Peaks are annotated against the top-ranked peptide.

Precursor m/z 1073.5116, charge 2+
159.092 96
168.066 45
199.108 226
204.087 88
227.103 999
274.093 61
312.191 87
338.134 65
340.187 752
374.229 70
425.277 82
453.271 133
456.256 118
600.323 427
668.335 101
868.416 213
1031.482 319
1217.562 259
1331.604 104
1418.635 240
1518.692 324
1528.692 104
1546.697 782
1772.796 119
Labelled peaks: [(374.229, "y3"), (600.323, "y5"), (456.256, "b4"), (668.335, "b6"), (868.416, "b8"), (1031.482, "b9"), (1217.562, "b10"), (1331.604, "b11"), (1418.635, "b12"), (1546.697, "b13"), (1772.796, "b15"), (1528.692, "b13-H2O"), (1518.692, "a13"), (199.108, "int(PE-CO)"), (227.103, "int(PE)"), (340.187, "int(PEI)"), (453.271, "int(PEIL)"), (159.092, "immonium W")]
Ranked matches: {"ELGRPDAEYWNSQPEILE": "confident, 99%"}
Modifications: none; Chemical formula: C95H140N24O33; Precursor error: +3.3 ppm; Cleavages seen: 9 of 17; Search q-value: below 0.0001

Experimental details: The experiment did not involve protease digestion of the sample. The experiment used Q Exactive as its mass spectrometer.